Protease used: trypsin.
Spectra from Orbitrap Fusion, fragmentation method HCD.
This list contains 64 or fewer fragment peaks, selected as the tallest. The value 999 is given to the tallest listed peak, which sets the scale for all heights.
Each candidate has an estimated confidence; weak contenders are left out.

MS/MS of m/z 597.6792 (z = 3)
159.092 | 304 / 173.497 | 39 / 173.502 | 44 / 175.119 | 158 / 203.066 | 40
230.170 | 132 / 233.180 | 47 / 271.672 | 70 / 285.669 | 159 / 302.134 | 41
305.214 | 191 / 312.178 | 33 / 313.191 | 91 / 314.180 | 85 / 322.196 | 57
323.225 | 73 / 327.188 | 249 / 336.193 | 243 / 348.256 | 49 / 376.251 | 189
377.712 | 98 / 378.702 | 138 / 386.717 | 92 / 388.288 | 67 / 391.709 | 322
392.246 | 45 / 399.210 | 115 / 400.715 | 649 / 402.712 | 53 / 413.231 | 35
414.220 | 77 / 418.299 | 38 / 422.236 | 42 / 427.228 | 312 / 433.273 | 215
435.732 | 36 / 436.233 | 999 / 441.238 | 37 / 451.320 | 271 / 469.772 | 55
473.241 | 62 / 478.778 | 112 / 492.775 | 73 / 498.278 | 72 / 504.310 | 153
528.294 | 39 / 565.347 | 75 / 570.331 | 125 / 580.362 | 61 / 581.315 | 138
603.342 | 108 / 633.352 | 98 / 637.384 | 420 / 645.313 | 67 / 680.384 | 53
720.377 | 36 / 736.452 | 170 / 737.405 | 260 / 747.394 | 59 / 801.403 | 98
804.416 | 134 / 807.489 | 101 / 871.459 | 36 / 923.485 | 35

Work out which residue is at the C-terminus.
Lysine, written K.

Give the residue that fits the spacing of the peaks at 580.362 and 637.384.
It works out to 57.022, which fits glycine (G) (residue mass 57.021).

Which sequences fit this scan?
(+304.21)-QHTEAIAVGEK(+304.21) (99%)

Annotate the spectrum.
285.669 b2²⁺; 302.134 int TEA; 305.214 tag ion; 327.188 b3-H2O²⁺; 336.193 b3²⁺; 391.709 b4-H2O²⁺; 400.715 b4²⁺; 427.228 b5-H2O²⁺; 433.273 b1; 436.233 b5²⁺; 451.320 y1; 492.775 b6²⁺; 528.294 b7²⁺; 570.331 b2; 580.362 y2; 637.384 y3; 736.452 y4; 807.489 y5; 871.459 b5

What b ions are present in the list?
b1, b2, b3, b4, b5, b6 and b7.

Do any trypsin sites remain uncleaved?
None.

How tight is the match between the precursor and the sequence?
That is an error of -1.4 ppm, since the calculated m/z is 597.6801.